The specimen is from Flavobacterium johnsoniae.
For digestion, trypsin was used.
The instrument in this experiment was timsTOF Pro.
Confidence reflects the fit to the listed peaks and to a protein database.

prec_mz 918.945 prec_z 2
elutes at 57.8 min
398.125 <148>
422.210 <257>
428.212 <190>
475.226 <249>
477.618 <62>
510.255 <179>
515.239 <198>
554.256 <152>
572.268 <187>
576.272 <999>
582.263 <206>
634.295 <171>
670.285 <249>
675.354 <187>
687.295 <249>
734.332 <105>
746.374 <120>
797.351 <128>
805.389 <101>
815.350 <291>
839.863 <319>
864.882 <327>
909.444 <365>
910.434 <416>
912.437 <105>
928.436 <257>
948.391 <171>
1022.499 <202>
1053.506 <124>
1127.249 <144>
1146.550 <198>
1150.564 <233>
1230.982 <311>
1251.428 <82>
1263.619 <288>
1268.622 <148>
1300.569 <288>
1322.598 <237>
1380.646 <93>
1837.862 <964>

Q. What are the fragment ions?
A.
y4: 475.226
y5 +T: 576.272
y7 +AV: 746.374
y8 +Y: 909.444
b5: 515.239
b6 +G: 572.268
b7 +D: 687.295
b9 +GA: 815.350
b10 +L: 928.436
b6-H2O: 554.256
b9-H2O: 797.351
precursor-NH3++: 910.434

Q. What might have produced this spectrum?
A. DITQGGDGALYAVTDQGR
How sure: 0.99
Other contenders: none in contention

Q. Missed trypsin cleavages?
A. Zero missed sites.

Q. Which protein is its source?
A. Glucose/arabinose dehydrogenase, beta-propeller fold (SAMN05444388_104278, A0A1M5MSB1), residues 384 to 401.